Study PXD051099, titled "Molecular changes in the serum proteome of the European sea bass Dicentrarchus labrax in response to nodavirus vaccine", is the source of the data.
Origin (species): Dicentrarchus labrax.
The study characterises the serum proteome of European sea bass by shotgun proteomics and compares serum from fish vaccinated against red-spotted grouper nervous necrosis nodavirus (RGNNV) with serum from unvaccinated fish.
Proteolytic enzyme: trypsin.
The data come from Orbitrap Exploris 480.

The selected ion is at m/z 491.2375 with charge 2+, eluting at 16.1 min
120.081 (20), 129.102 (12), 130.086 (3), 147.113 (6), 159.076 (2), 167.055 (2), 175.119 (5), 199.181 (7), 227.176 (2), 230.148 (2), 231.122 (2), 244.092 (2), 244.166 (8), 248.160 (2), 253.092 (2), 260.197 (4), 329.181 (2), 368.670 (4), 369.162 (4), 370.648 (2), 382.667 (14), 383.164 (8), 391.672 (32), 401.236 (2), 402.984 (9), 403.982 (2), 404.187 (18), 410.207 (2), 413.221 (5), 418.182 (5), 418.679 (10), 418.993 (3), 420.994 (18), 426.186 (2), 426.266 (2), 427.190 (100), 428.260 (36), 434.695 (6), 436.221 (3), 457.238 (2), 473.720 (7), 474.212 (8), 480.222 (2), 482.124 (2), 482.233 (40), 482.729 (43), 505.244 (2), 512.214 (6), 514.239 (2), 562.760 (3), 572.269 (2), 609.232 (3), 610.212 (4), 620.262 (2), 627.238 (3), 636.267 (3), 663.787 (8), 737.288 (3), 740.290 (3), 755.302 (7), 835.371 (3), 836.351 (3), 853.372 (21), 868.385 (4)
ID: ILQDQQAK plus a calcium ion in place of two protons (+37.947 Da), site not determined (confidence 75%); alternatively something unlisted (confidence 25%)
Precursor neutral mass: 980.460 Da
Peak labels: y1-H2O at 129.102, y1-NH3 at 130.086, y1 at 147.113, a2 at 199.181, b2 at 227.176, y3-NH3 at 329.181, y7-NH3 2+ at 426.186, y7 2+ at 434.695, y4-NH3 at 457.238, parent-H2O 2+ at 482.233, parent-NH3 2+ at 482.729, y5-H2O at 609.232, y5-NH3 at 610.212, y5 at 627.238, b5 at 636.267, y6-H2O at 737.288, y6 at 755.302, b7 at 835.371, y7 at 868.385